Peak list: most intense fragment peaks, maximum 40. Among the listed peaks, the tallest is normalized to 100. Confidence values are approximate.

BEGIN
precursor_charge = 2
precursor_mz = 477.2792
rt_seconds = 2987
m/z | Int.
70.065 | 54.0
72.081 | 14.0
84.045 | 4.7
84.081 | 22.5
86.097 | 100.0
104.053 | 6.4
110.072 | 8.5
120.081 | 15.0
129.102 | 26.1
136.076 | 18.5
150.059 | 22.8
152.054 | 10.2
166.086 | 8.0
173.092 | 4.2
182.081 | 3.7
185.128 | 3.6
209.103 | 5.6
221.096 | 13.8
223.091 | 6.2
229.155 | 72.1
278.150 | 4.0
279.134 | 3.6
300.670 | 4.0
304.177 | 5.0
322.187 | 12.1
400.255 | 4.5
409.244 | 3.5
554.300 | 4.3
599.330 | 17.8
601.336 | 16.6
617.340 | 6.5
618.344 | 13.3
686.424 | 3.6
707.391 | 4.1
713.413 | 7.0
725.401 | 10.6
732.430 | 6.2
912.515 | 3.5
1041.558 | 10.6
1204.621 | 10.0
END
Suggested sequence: KAVTPPMPL
Assignment confidence: good
Modified residues: none
Chemical formula: C44H76N10O11S
Mass error: +2.4 ppm
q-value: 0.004
From protein: Poly(U)-binding-splicing factor PUF60 (PUF60, Q9UHX1)
Organism: Homo sapiens
Peaks accounted for: 70.065 -> immonium P | 72.081 -> immonium V | 84.081 -> immonium K-NH3 | 86.097 -> immonium L/I | 104.053 -> immonium M | 229.155 -> y2 | 400.255 -> b4 | 554.300 -> y5 | 707.391 -> b7-H2O | 725.401 -> b7

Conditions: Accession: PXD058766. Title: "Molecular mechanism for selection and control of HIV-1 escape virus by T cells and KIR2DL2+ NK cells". The study covers Homo sapiens and Human immunodeficiency virus 1. The study examines how HLA-C*12:02-restricted CD8+ T cells select an HIV-1 Pol escape mutant (PolV472A) and how KIR2DL2+ NK cells recognise cells infected with it. HLA class I immunopeptidomes were profiled from CD4.221-C*12:02 cells infected with wild-type NL4-3 or the PolV472A mutant virus, each sample split into odd and even HPLC fraction pools. Experimental condition: strain: CD4.221-C*12:02; material: B lymphoblastoid cells; treatment: HIV-1 NL4-3 PolV472A infection; genotype: virus Pol V472A mutant; time: 3 days post infection; extract: HLA class I peptides (W6/32 immunoprecipitation); fraction: even fraction pool. No protease was used to prepare these peptides. The experiment used Q Exactive HF as its mass spectrometer.